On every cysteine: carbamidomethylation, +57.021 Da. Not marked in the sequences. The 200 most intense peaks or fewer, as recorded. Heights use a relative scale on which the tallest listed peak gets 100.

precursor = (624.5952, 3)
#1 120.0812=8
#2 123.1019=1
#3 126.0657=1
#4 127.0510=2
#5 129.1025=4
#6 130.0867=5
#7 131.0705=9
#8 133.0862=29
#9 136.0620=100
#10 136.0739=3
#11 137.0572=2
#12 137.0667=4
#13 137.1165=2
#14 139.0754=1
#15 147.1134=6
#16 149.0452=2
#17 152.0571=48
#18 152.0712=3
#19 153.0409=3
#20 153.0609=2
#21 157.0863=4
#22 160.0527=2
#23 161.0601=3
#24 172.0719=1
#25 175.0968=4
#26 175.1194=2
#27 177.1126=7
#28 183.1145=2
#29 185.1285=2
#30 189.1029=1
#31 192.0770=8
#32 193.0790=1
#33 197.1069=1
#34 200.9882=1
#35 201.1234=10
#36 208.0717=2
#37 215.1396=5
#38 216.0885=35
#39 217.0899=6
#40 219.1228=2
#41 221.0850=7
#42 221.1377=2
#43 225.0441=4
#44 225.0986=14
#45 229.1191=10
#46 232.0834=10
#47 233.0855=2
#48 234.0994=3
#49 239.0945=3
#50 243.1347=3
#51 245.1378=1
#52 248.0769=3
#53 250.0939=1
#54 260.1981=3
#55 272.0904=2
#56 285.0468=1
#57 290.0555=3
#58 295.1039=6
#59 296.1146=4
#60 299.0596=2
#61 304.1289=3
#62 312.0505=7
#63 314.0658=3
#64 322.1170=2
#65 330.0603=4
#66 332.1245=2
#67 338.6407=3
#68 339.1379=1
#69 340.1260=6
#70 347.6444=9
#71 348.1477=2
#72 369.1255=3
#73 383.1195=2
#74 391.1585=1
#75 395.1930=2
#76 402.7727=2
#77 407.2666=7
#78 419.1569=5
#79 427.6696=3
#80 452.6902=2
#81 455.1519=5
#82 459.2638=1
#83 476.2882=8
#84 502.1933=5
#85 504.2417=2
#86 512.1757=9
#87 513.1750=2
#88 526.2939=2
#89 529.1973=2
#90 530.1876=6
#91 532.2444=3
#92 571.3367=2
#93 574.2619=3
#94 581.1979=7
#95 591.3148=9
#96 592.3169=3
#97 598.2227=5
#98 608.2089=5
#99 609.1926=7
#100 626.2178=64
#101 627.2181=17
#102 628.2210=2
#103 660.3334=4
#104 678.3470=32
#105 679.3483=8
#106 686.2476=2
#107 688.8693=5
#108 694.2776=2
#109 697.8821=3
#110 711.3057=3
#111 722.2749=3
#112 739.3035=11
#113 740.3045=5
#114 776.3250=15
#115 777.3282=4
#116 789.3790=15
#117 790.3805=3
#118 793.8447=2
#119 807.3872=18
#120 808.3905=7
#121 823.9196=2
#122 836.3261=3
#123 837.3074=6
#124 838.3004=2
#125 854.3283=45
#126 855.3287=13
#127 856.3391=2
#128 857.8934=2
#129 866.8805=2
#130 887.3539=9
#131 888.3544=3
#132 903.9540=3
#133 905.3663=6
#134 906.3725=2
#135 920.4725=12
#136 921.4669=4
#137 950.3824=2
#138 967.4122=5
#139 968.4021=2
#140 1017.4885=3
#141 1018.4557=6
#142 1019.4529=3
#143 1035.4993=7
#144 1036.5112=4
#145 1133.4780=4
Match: SHDDGNIDLESDS(ph)FLK [98%]
PTMs: phosphorylation on S13
Formula: C75H115N20O34P
Calculated mass: 1870.7622 Da
Error: +0.8 ppm
Bond coverage: 13 of 15
Organism: Homo sapiens
Precursor neutral mass: 1870.764 Da
Interpreted peaks:
| m/z | ion |
|---|---|
| 626.2178 | b6 |
| 854.3283 | b8 |
| 678.3470 | y6-H3PO4 |
| 807.3872 | y7-H3PO4 |
| 627.2181 | b6 M+1 |
| 776.3250 | y6 |
| 225.0986 | b2 |
| 855.3287 | b8 M+1 |
| 920.4725 | y8-H3PO4 |
| 739.3035 | b7 |
| 201.1234 | internal ID-CO |
| 229.1191 | internal ID |
| 887.3539 | y7-H2O |
| 591.3148 | y5-H3PO4 |
| 512.1757 | b5 |
| 476.2882 | y4-H3PO4 |
| 679.3483 | y6-H3PO4 M+1 |
| 120.0812 | F immonium |
| 609.1926 | b6-NH3 |
| 1035.4993 | y9-H3PO4 |
| 808.3905 | y7-H3PO4 M+1 |
| 407.2666 | y3 |
| 1018.4557 | y8 |
| 837.3074 | b8-NH3 |
| 905.3663 | y7 |
| 340.1260 | b3 |
| 147.1134 | y1 |
| 740.3045 | b7 M+1 |
| 967.4122 | b9 |
| 130.0867 | y1-NH3 |
| 598.2227 | a6 |
| 215.1396 | internal LE-CO |
| 419.1569 | b8-NH3^2 |
| 608.2089 | b6-H2O |
| 455.1519 | b4 |
| 777.3282 | y6 M+1 |
| 660.3334 | y12-H3PO4^2 |
| 129.1025 | y1-H2O |
| 921.4669 | y8-H3PO4 M+1 |
| 1036.5112 | y9-H3PO4 M+1 |
| 1133.4780 | y9 |
| 260.1981 | y2 |
| 243.1347 | internal LE |
| 1019.4529 | y8 M+1 |
| 427.6696 | b8^2 |
| 836.3261 | b8-H2O |
| 592.3169 | y5-H3PO4 M+1 |
| 711.3057 | a7 |
| 722.2749 | b7-NH3 |
| 574.2619 | y4 |
| 888.3544 | y7-H2O M+1 |
| 906.3725 | y7 M+1 |
| 968.4021 | b9 M+1 |
| 950.3824 | b9-NH3 |
| 838.3004 | b8-NH3 M+1 |
| 856.3391 | b8 M+2 |
| 628.2210 | b6 M+2 |
| 513.1750 | b5 M+1 |
| 322.1170 | b3-H2O |
| 197.1069 | a2 |
| 172.0719 | internal GN |

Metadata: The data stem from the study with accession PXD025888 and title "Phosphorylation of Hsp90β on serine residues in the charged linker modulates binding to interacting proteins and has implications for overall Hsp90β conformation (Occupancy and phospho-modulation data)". Sample species: Homo sapiens. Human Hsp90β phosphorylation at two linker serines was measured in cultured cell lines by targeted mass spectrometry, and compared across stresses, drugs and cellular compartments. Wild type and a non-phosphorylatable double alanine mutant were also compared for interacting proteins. Acquisition was done on Orbitrap Fusion.